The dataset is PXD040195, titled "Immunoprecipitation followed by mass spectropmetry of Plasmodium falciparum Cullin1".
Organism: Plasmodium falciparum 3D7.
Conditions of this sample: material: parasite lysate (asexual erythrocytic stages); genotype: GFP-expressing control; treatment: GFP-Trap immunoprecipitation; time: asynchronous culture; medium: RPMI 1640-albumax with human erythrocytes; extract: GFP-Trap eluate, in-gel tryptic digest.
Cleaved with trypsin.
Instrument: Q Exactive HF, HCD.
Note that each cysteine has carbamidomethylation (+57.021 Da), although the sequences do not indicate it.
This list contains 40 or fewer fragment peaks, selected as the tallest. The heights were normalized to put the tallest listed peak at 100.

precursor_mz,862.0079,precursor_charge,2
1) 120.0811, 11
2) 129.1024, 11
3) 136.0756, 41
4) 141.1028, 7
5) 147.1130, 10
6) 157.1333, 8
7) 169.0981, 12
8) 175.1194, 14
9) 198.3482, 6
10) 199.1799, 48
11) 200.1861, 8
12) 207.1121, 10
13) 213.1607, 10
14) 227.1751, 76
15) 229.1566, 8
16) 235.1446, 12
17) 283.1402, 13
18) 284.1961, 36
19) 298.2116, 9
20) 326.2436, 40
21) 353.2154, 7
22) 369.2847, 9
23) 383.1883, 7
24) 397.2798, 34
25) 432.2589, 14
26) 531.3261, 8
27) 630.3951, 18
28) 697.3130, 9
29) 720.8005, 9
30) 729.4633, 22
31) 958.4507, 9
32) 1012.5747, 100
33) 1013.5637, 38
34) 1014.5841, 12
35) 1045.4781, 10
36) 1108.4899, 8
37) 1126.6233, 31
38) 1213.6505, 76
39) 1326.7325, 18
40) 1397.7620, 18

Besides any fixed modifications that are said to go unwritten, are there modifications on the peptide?
Modifications to report: none.

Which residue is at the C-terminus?
The residue is arginine (R).

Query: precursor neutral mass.
1722.001 Da, which is the difference m/z − 1.00728 multiplied by 2.

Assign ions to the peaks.
175.1194 (y1 +R), 432.2589 (y4 +VSA), 531.3261 (y5 +V), 630.3951 (y6 +V), 729.4633 (y7 +V), 1012.5747 (y10 +PAD), 1126.6233 (y11 +N), 1213.6505 (y12 +S), 1326.7325 (y13 +I), 1397.7620 (y14 +A), 227.1751 (b2 +II), 326.2436 (b3 +V), 397.2798 (b4 +A), 199.1799 (a2), 369.2847 (a4), 141.1028 (internal-PA-28), 169.0981 (internal-PA), 213.1607 (internal-IV), 283.1402 (internal-NPA), 284.1961 (internal-IVA), 298.2116 (internal-VVV)

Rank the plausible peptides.
IIVAISNPADVVVVSAR
Match confidence: secure, 99%

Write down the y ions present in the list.
y1, y4, y5, y6, y7, y10, y11, y12, y13 and y14.

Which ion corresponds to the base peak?
The ion observed at m/z 1012.5747 is y10. It represents the last 10 residues (PADVVVVSAR), charge 1+.